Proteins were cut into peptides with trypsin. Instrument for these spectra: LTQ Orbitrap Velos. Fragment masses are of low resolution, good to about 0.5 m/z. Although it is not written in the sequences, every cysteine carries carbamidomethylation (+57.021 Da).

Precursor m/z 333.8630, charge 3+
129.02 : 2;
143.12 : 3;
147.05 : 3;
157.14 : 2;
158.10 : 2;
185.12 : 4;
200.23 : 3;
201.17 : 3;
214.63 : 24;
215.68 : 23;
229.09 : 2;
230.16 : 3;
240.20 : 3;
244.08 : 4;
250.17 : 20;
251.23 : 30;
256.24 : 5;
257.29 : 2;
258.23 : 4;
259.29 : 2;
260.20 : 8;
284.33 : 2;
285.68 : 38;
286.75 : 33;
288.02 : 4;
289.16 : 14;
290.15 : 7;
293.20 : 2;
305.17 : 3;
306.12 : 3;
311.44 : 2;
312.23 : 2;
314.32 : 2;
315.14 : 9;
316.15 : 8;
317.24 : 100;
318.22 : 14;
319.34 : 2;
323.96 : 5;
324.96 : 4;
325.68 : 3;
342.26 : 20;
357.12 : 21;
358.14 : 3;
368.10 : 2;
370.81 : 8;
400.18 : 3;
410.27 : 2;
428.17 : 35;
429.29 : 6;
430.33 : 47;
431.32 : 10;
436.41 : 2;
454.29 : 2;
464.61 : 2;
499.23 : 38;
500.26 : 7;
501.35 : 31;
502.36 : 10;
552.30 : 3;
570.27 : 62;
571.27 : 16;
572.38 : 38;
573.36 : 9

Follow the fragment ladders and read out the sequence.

Since the precursor at m/z 333.8630 has charge 3+, its neutral mass is 998.567 Da.

From a start of water plus a proton (19.018), the y ions read from the C-terminal end:
y1 147.05: +128.03 = K/Q
y2 260.20: +113.15 = L/I
y3 317.24: +57.04 = G
y4 430.33: +113.09 = L/I
y5 501.35: +71.02 = A
y6 572.38: +71.03 = A
From the final y ion to the full peptide (MH+): 427.19 = a gap (residues unknown)

The b series is read from the N-terminus and starts from a proton (1.007):
b ion 129.02: +128.01 = a gap, perhaps K/Q, or A + G
b ion 244.08: +115.06 = D
b ion 357.12: +113.04 = L/I
b ion 428.17: +71.05 = A
b ion 499.23: +71.06 = A
b ion 570.27: +71.04 = A

Combined: <gap 128.01>DLAAALGL(K/Q). These steps give only the mass of each gap. Leu and Ile weigh the same, so both are written L.

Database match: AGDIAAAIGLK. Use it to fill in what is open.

Gap 128.01 -> AG (128.059)
Its calculated mass is 998.576 Da, and the precursor gives 998.567.

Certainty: almost certain
Explained peaks: 129.02 [b2]; 147.05 [y1]; 214.63 [b5^2]; 244.08 [b3]; 250.17 [b6^2]; 251.23 [y5^2]; 260.20 [y2]; 285.68 [b7^2]; 317.24 [y3]; 342.26 [b8^2]; 357.12 [b4]; 358.14 [b4+i]; 370.81 [b9^2]; 428.17 [b5]; 429.29 [b5+i]; 430.33 [y4]; 431.32 [y4+i]; 436.41 [y9^2]; 499.23 [b6]; 500.26 [b6+i]; 501.35 [y5]; 502.36 [y5+i]; 552.30 [b7-18]; 570.27 [b7]; 571.27 [b7+i]; 572.38 [y6]; 573.36 [y6+i]